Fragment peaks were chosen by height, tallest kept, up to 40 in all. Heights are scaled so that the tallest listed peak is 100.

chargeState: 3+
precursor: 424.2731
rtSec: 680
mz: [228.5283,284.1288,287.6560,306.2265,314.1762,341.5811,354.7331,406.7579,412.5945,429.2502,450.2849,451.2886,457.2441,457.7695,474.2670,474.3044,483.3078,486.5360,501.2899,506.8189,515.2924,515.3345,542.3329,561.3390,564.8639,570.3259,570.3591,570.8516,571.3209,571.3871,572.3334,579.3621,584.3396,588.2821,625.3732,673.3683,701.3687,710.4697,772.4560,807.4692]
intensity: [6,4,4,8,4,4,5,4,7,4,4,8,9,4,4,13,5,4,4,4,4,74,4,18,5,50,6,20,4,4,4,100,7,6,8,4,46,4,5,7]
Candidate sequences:
1) LQKRLASSVLR 99%
Mods: none | Monoisotopic mass: 1269.7881 Da | Error: +7.4 ppm | Share of listed intensity explained: 52% | Backbone bonds with an ion: 5 of 10 | Protein: Large ribosomal subunit protein eL19 (Rpl19, P84099) | Observed mass: 1269.797 Da | Residues the ladder does not order: R4-A6, S8-R11
Assigned peaks:
- y(10)(2+), 579.36
- y(9)(2+), 515.33
- y(10)-NH3(2+), 570.85
- y(5), 561.34
- y(4), 474.30
- y(8)(2+), 451.29
- y(10)-H2O(2+), 570.36
- b(9)-H2O(2+), 483.31
- y(9)-NH3(2+), 506.82
- b(6), 710.47

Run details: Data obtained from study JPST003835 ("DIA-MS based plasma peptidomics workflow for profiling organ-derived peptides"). Origin (species): Mus musculus. Sample conditions: material: liver; extract: endogenous peptide extract. The experiment did not involve protease digestion of the sample. The instrument used was timsTOF HT.